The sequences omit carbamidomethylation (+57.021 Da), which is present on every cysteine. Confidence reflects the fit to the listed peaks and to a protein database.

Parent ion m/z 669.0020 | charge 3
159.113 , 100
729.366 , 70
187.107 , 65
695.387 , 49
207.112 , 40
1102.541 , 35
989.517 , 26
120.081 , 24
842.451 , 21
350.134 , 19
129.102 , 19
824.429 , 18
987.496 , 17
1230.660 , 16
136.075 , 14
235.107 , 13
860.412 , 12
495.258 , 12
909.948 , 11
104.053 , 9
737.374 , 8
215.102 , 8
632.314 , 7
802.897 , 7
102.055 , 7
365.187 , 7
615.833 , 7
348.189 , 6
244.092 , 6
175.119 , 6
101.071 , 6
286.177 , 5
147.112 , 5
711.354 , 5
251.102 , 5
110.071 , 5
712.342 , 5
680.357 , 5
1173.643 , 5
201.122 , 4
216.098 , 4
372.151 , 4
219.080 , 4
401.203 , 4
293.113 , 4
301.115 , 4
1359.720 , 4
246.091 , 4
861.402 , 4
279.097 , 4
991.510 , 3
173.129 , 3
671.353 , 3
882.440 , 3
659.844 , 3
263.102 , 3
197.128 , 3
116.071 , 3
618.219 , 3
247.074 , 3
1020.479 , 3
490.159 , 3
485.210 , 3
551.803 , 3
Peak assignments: imm(E) = 102.055; imm(M) = 104.053; imm(H) = 110.071; imm(F) = 120.081; y1-H2O = 129.102; y1 = 147.112; a2 = 159.113; b2 = 187.107; internal VD = 215.102; internal NE-CO = 216.098; internal DM-CO = 219.080; internal NE = 244.092; internal MN = 246.091; internal DM = 247.074; b3 = 286.177; internal NEG = 301.115; y3 = 348.189; y6²⁺ = 365.187; internal NEGA = 372.151; b4 = 401.203; internal DMNE = 490.159; y4 = 495.258; y9²⁺ = 551.803; y11²⁺ = 615.833; y5 = 632.314; y12-H2O²⁺ = 671.353; y12²⁺ = 680.357; y6-H2O = 711.354; y6-NH3 = 712.342; y6 = 729.366; y13²⁺ = 737.374; y14²⁺ = 802.897; y7-H2O = 824.429; y7 = 842.451; y15²⁺ = 860.412; y16²⁺ = 909.948; y8 = 989.517; y10 = 1173.643; y11 = 1230.660; y12 = 1359.720
Peptide: SVVDMNEGALFLPHFNSK [99%]
Modifications: none; Molecular formula: C90H137N23O27S; Mass error: +3.3 ppm; Matched intensity: 68%; Bonds covered: 15 of 17; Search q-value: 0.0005; Precursor neutral mass: 2003.984 Da; Order not fixed by the main ion series: S1-V2, N16-S17

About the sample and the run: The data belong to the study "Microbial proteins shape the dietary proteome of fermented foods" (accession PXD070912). Proteolysis: trypsin. The instrument in this experiment was Orbitrap Exploris 480; ions were fragmented by HCD.